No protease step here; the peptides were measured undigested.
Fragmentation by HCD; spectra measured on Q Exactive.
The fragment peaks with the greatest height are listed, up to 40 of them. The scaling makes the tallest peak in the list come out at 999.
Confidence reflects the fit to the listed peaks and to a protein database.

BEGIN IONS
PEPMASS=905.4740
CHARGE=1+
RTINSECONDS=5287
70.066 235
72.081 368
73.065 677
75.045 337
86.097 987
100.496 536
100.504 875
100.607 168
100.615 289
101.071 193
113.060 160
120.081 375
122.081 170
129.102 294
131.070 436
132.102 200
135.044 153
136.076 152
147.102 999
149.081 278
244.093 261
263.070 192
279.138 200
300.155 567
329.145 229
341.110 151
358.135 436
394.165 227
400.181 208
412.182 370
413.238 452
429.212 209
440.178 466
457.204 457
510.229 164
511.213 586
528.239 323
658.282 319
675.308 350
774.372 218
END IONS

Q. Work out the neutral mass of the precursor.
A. 904.467 Da, which is the difference m/z − 1.00728 multiplied by 1.

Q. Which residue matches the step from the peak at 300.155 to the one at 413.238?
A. The gap is 113.083, which matches leucine or isoleucine (L/I), residue mass 113.084.

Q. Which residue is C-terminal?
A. Residue: leucine or isoleucine (L/I).

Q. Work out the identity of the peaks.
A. 132.102 is y1 | 279.138 is y2 | 394.165 is y3 | 300.155 is b3 | 413.238 is b4 | 774.372 is b7 | 72.081 is immonium V | 86.097 is immonium L/I

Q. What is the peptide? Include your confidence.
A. ADLLVDM(+15.99)L, probability 0.90
Apparently also in the isolation window: QDNVAFVL [z=1] - 244.093 is b2 | 358.135 is b3 | 457.204 is b4 | 528.239 is b5 | 675.308 is b6